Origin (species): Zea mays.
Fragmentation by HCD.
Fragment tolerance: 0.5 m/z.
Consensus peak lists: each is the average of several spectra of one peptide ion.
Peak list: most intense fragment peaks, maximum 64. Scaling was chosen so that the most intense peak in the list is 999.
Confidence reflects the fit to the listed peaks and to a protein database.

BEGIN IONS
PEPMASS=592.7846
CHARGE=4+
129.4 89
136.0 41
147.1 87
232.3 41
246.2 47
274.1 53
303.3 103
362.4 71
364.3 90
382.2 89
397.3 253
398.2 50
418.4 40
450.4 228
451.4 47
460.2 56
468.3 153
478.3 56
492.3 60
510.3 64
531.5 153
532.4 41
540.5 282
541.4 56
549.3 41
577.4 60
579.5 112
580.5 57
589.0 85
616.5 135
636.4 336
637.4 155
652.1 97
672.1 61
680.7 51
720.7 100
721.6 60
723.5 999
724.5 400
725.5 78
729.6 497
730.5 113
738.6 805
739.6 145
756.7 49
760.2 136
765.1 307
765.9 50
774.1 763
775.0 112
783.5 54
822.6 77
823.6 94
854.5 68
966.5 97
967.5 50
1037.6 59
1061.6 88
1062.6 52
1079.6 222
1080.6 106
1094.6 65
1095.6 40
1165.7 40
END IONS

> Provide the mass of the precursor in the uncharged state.
2367.109 Da, where the mass equals 4 times (m/z − 1.00728).

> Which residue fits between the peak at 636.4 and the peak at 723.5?
They sit 87.1 apart, and that matches serine (S) (residue mass 87.0).

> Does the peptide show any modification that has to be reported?
None to report.

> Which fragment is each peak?
147.1 -> y(1); 246.2 -> y(2); 303.3 -> y(3); 450.4 -> y(4); 579.5 -> y(5); 636.4 -> y(6); 723.5 -> y(7); 362.4 -> y(7) 2+; 822.6 -> y(8); 382.2 -> b(3); 510.3 -> b(4); 854.5 -> b(7); 1079.6 -> b(9); 540.5 -> b(9) 2+; 738.6 -> b(13) 2+; 774.1 -> b(14) 2+; 823.6 -> b(15) 2+; 364.3 -> b(3)-H2O; 492.3 -> b(4)-H2O; 1061.6 -> b(9)-H2O; 672.1 -> b(12)-H2O 2+; 729.6 -> b(13)-H2O 2+; 765.1 -> b(14)-H2O 2+; 451.4 -> y(4) isotope; 580.5 -> y(5) isotope; 724.5 -> y(7) isotope; 1080.6 -> b(9) isotope

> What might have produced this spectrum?
1. EDHQTSRPQPPSDAVSGEFGVK (confidence 0.99)